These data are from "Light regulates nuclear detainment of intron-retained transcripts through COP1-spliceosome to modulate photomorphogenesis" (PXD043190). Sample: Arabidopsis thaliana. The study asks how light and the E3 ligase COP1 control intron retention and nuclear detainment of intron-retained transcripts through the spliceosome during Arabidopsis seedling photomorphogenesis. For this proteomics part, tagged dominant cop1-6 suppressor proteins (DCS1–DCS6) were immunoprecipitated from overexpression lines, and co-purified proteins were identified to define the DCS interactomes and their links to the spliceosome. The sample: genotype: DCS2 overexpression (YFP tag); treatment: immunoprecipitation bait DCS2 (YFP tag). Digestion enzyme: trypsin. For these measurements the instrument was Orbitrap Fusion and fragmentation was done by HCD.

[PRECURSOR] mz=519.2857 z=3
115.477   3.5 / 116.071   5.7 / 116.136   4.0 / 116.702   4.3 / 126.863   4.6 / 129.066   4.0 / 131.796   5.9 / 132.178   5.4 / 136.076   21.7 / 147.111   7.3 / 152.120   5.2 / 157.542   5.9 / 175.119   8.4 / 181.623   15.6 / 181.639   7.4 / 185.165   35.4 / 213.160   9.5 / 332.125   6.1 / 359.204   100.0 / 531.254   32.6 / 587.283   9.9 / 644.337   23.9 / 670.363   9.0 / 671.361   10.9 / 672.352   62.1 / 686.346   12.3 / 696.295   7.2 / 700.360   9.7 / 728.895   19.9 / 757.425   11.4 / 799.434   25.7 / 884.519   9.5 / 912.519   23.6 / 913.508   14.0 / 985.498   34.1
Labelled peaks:
| m/z | ion |
|---|---|
| 175.12 | y(1) +R |
| 359.20 | y(3) +PS |
| 531.25 | y(5) +GD |
| 644.34 | y(6) +L |
| 757.43 | y(7) +L |
| 672.35 | y(12)++ |
| 728.90 | y(13)++ +I |
| 213.16 | b(2) +VI |
| 686.35 | b(6) |
| 799.43 | b(7) +L |
| 912.52 | b(8) +L |
| 185.17 | a(2) |
| 884.52 | a(8) |
Match: VISDRDLLLGDPSR
Match confidence: 99%
Close rivals: nothing close
PTMs: none
Formula: C66H114N20O23
Calculated mass: 1554.8366 Da
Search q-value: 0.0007